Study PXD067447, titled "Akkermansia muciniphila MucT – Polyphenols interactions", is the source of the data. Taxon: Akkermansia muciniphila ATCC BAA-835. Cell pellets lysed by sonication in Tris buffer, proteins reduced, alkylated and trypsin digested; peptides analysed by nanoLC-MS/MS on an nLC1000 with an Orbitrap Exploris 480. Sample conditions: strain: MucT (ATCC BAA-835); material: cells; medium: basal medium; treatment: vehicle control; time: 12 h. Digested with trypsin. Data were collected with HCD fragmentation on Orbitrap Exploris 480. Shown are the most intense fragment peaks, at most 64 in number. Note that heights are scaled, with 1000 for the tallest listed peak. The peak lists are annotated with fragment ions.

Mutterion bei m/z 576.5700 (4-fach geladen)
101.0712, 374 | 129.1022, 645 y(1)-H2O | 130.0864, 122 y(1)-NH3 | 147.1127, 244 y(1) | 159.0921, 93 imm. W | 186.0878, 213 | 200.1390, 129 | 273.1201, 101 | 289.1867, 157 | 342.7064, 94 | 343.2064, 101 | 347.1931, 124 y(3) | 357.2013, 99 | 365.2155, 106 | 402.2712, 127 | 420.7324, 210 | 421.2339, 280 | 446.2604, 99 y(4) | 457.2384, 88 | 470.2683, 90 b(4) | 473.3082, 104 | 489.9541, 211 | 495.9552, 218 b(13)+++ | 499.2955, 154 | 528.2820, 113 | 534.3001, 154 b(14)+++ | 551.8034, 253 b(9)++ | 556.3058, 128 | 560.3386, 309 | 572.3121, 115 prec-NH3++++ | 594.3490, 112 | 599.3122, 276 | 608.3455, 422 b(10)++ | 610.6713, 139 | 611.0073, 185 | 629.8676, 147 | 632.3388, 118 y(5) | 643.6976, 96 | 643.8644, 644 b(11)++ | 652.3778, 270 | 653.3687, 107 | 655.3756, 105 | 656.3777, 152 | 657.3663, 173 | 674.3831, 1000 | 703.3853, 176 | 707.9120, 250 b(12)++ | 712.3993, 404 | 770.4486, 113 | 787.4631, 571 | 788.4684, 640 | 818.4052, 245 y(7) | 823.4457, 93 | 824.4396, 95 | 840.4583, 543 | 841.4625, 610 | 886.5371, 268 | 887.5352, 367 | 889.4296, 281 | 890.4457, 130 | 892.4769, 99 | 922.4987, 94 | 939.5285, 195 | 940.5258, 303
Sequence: RLAERFESLLAKADAWVAEK (very high)
Modified residues: none | Matched intensity: 26% | Protein match: Methylmalonyl-CoA mutase (Amuc_1984, B2UNS9) | Residues: 536-555 | Species: Akkermansia muciniphila | Order not fixed by the main ion series: R1-E4, R5-L9, A18-E19
Probable second peptide in the scan: ANVKDALQVLNSALAAK (3+), giving b(2) 186.0878, y(3) 289.1867, y(4) 402.2712, y(5) 473.3082, y(6) 560.3386, b(6) 599.3122, y(7) 674.3831, b(7) 712.3993, y(8) 787.4631, b(8) 840.4583, y(9) 886.5371, b(9) 939.5285